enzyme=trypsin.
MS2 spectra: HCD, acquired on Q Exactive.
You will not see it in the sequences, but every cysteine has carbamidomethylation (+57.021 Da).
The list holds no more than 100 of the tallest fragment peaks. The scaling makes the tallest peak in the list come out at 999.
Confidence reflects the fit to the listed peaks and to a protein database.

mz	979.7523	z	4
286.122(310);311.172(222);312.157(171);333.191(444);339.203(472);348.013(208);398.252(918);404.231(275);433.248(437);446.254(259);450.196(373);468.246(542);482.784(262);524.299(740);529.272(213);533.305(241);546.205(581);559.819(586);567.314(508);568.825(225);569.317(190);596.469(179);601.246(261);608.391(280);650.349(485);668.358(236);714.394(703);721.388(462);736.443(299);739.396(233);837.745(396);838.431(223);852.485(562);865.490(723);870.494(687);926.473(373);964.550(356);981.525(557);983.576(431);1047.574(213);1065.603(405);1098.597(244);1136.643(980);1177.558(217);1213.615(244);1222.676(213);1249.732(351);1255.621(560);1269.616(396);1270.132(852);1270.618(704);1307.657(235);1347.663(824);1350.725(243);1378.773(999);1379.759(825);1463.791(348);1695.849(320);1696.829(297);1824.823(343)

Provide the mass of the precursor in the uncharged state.
The expression (m/z − 1.00728) × 4 evaluates to 3914.980 Da.

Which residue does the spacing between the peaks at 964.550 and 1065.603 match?
The observed gap, 101.053, agrees with the residue mass of threonine (T), 101.048.

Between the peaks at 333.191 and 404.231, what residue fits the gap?
The gap is 71.040, which matches alanine (A), residue mass 71.037.

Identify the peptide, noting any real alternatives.
RLQPLQEVTAIEPSPGMMEIGTMVLHDDIPNVAWK
Assignment confidence: confident

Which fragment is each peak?
286.122 -> internal-PGM | 311.172 -> internal-PNV | 333.191 -> y2 | 339.203 -> internal-LQP | 398.252 -> b3 | 404.231 -> y3 | 433.248 -> b7^2+ | 468.246 -> internal-PLQE | 482.784 -> b8^2+ | 524.299 -> b9-18^2+ | 529.272 -> y9^2+ | 533.305 -> b9^2+ | 546.205 -> internal-PGMME | 559.819 -> b10-18^2+ | 567.314 -> internal-PLQEV | 568.825 -> b10^2+ | 601.246 -> internal-PSPGMM | 608.391 -> b5 | 668.358 -> internal-PLQEVT | 714.394 -> y6 | 736.443 -> b6 | 865.490 -> b7 | 964.550 -> b8 | 1065.603 -> b9 | 1136.643 -> b10 | 1177.558 -> y21^2+ | 1249.732 -> b11 | 1255.621 -> b23^2+ | 1269.616 -> y23^2+ | 1307.657 -> y11 | 1378.773 -> b12 | 1695.849 -> y15

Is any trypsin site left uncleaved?
The sequence shows 1: after R1.

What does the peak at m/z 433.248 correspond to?
The peak at m/z 433.248 is the ion b7^2+, which here means the first 7 residues (RLQPLQE), charge 2+.

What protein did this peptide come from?
Mitochondrial small ribosomal subunit Rsm22 (LtaPh_2403200, A0A640KIN5, Leishmania tarentolae), residues 478 to 512.

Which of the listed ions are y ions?
y2, y3, y6, y9, y11, y15, y21 and y23.